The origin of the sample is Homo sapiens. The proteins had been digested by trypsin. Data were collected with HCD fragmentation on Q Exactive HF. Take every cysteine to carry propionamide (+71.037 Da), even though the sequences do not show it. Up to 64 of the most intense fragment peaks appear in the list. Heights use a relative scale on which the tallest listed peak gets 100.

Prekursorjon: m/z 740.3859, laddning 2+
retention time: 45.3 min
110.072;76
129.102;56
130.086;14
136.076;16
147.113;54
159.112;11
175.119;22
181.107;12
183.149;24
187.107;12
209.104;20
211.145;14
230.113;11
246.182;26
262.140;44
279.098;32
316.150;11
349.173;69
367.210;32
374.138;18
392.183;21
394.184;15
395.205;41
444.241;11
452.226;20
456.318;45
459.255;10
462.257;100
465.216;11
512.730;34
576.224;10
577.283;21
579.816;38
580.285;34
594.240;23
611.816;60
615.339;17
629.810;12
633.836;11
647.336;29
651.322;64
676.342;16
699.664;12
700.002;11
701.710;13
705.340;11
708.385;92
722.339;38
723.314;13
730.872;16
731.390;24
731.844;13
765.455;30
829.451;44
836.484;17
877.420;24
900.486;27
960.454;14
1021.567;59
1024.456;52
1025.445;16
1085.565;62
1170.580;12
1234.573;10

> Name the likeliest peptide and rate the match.
SVAHGQAPEM[Oxidation]PLVK [99%]

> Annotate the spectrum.
- 708.39: precursor-CH4SO++
- 110.07: imm H
- 651.32: b7
- 1085.57: y10
- 611.82: y11++
- 1021.57: y10-CH4SO
- 129.10: y1-H2O
- 147.11: y1
- 1024.46: b10
- 456.32: y4
- 829.45: y7
- 395.21: b4
- 579.82: y11-CH4SO++
- 512.73: b10++
- 580.29: b6
- 367.21: a4
- 765.46: y7-CH4SO
- 647.34: y12++
- 900.49: y8
- 246.18: y2
- 183.15: int PL-CO
- 877.42: b9
- 209.10: int AH
- 452.23: b5
- 374.14: int PEM[Oxidation]
- 836.48: y8-CH4SO
- 615.34: y12-CH4SO++
- 394.18: int AHGQ
- 211.15: int PL
- 130.09: y1-NH3
- 960.45: b10-CH4SO
- 187.11: b2
- 181.11: int AH-CO
- 159.11: a2

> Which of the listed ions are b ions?
b2, b4, b5, b6, b7, b9 and b10.

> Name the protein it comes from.
Lysine-rich nucleolar protein 1 (KNOP1, Q1ED39), residues 52 to 65.

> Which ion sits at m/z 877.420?
The peak at m/z 877.420 is b9: the first 9 residues (SVAHGQAPE), charge 1+.

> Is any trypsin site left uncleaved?
It has none.